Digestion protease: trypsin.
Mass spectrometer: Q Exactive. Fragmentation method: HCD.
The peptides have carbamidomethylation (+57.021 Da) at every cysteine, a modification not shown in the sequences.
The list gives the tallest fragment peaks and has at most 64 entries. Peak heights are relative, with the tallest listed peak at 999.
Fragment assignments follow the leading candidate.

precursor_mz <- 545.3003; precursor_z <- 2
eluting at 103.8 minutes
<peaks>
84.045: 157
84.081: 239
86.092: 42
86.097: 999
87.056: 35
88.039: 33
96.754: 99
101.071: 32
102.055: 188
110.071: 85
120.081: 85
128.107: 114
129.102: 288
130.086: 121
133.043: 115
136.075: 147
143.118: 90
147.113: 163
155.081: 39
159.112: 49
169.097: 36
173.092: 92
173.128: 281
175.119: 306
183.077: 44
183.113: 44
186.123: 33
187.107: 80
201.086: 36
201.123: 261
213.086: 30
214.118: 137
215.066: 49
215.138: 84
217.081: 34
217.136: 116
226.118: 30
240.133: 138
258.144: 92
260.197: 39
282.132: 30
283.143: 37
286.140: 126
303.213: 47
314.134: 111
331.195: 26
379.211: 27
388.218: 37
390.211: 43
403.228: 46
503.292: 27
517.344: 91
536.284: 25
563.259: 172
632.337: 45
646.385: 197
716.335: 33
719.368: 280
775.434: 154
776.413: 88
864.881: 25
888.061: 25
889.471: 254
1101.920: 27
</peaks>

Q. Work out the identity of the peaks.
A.
86.097: immonium L/I
175.119: y1
173.128: a2
719.368: y6
201.123: b2
889.471: y8
102.055: immonium E
84.045: immonium E-H2O
240.133: b3-H2O
258.144: b3
632.337: y5
183.113: b2-H2O
390.211: y3
101.071: immonium Q
503.292: y4

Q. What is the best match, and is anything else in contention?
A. VTGLSEISQR - 0.99